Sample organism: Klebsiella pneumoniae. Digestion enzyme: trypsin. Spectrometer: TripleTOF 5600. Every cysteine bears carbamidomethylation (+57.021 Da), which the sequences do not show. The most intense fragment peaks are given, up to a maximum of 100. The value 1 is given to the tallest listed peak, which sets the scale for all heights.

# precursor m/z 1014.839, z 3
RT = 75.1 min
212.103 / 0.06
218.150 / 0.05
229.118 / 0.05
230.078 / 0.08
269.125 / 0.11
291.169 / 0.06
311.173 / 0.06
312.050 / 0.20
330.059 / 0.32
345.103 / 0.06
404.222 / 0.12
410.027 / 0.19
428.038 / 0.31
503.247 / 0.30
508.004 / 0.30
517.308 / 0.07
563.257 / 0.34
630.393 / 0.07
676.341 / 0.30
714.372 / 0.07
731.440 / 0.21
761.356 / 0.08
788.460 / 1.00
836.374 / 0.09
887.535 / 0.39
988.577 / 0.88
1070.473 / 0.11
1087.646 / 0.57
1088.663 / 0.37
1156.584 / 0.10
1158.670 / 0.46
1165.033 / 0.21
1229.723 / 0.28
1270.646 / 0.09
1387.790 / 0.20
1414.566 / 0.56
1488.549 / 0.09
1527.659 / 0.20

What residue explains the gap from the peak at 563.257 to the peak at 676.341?
They sit 113.084 apart, and that matches leucine or isoleucine (L/I) (residue mass 113.084).

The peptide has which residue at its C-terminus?
R, arginine.

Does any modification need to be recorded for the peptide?
No, nothing to report.

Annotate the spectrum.
229.118  int DI
230.078  int ND
345.103  int NDD
404.222  y4+
517.308  y5+
563.257  b4+
630.393  y6+
676.341  b5+
731.440  y7+
788.460  y8+
836.374  b6+
887.535  y9+
988.577  y10+
1070.473  b8+
1087.646  y11+
1229.723  y13+
1387.790  y15+
1414.566  b11+
1527.659  b12+

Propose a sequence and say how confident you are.
#1 YRNEICSFNDDIQGTAAVTVGTLIAASR [0.99]